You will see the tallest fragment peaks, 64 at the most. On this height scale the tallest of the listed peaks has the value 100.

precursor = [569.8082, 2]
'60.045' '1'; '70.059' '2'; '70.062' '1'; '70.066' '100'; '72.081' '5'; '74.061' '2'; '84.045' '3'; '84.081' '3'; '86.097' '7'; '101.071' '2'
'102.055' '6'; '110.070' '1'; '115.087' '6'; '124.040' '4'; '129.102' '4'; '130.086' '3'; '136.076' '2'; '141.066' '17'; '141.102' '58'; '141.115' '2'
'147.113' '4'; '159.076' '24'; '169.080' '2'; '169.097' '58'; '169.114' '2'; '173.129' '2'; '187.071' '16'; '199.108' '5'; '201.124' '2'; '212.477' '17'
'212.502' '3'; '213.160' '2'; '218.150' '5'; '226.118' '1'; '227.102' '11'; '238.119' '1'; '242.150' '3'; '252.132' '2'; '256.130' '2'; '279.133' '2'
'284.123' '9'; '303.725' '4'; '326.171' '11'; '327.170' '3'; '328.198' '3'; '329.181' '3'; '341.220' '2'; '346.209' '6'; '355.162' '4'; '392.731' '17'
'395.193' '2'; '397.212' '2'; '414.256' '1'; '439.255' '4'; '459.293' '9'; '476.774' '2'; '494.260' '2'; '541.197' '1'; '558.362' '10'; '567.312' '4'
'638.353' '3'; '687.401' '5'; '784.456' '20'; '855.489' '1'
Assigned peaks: 147.11 -> y1 +K, 218.15 -> y2 +A, 346.21 -> y3 +Q, 459.29 -> y4 +L, 558.36 -> y5 +V, 687.40 -> y6 +E, 784.46 -> y7 +P, 392.73 -> y7++, 855.49 -> y8 +A, 476.77 -> y9++ +P, 187.07 -> b2 +GE, 284.12 -> b3 +P, 355.16 -> b4 +A, 129.10 -> y1-H2O, 130.09 -> y1-NH3, 201.12 -> y2-NH3, 328.20 -> y3-H2O, 329.18 -> y3-NH3, 159.08 -> a2, 256.13 -> a3, 141.10 -> internal PA-CO, 169.10 -> internal PA, 199.11 -> internal EP-CO, 213.16 -> internal VL, 227.10 -> internal EP, 242.15 -> internal LQ, 326.17 -> internal PEV, 341.22 -> internal VLQ, 395.19 -> internal EPAP, 439.26 -> internal PEVL, 494.26 -> internal PAPEV, 567.31 -> internal PEVLQ, 638.35 -> internal PEVLQA, 70.07 -> imm. P, 72.08 -> imm. V, 84.05 -> imm. E-H2O, 84.08 -> imm. K-NH3, 86.10 -> imm. L/I, 101.07 -> imm. Q, 102.06 -> imm. E
Candidate: GEPAPEVLQAK, almost certain
Chemical formula: C50H83N13O17; Theoretical neutral mass: 1137.6030 Da; Matched intensity: 84%; Backbone bonds with an ion: 9 of 10; Source protein: RNA polymerase sigma factor SigA (sigA, A0A3F3GWJ7); Taxon: Fructobacillus tropaeoli

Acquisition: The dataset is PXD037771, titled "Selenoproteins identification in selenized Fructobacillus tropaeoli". Species sampled: Fructobacillus tropaeoli. Experimental condition: strain: CRL 2034; material: cell-free extract; medium: MRSf; time: 24 h growth; extract: size-exclusion chromatography selenium peak fraction, trypsin digest. The enzyme used for digestion was trypsin. Note that the data were acquired on Q Exactive HF with HCD fragmentation.